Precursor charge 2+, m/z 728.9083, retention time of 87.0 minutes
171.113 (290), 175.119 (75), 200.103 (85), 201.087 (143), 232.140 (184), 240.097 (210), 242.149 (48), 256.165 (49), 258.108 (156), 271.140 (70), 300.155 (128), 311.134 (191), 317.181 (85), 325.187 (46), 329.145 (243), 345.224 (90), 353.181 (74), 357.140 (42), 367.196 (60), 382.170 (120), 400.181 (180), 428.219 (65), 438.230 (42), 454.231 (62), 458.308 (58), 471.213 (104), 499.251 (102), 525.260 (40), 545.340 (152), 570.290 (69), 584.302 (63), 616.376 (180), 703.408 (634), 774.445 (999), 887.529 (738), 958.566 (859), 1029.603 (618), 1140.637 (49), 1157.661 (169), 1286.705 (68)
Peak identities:
y1 +R 175.119
y2 +G 232.140
y3 +I 345.224
y4 +L 458.308
y5 +S 545.340
y6 +A 616.376
y7 +S 703.408
y8 +A 774.445
y9 +L 887.529
y10 +A 958.566
y11 +A 1029.603
y12 +Q 1157.661
y13 +E 1286.705
b2 +VA 171.113
b3 +E 300.155
b5 +QA 499.251
b6 +A 570.290
y12-NH3 1140.637
internal-QA 200.103
internal-AE 201.087
internal-EQ-H2O 240.097
internal-AAL 256.165
internal-EQ 258.108
internal-QAA 271.140
internal-AEQ-H2O 311.134
internal-AEQ 329.145
internal-AEQA 400.181
Best match: VAEQAALASASLIGR, very strong
Modified residues: none
Calculated mass: 1455.8045 Da
Explained intensity: 89%
Bond coverage: 13 of 14
Source protein: Fructose-1,6-bisphosphatase (glpX, Q5LSN4)
Position in protein: 16-30
Neutral mass: 1455.802 Da
Residues the ladder does not order: V1-A2

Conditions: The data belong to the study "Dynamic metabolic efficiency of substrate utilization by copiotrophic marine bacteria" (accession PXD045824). Species in the dataset: Alteromonas macleodii and Ruegeria pomeroyi DSS-3. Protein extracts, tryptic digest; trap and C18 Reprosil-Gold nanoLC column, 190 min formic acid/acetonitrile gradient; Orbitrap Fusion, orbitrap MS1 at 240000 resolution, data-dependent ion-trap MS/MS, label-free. Recorded for this sample: strain: DSS-3; material: cells; medium: acetate. Proteins were proteolysed with trypsin. Acquisition was done on Orbitrap Fusion.